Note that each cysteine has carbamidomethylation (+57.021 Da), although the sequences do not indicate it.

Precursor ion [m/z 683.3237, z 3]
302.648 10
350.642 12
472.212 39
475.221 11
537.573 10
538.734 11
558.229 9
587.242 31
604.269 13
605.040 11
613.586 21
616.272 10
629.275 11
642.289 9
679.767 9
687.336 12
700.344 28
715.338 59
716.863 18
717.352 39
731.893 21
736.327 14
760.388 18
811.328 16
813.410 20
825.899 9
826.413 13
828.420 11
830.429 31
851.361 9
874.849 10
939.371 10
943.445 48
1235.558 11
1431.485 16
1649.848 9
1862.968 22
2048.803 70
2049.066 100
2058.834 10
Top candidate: none found
Neutral mass: 2046.949 Da

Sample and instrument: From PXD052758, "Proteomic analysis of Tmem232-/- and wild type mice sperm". Sample species: Mus musculus. Experimental condition: material: sperm from caudal epididymis; time: 8 weeks old; multiplexed genotypes: Tmem232 knockout and wild type. Digestion: trypsin. Spectra were acquired on timsTOF Pro. Fragments with a clear isotope pattern were recalculated as singly charged ions.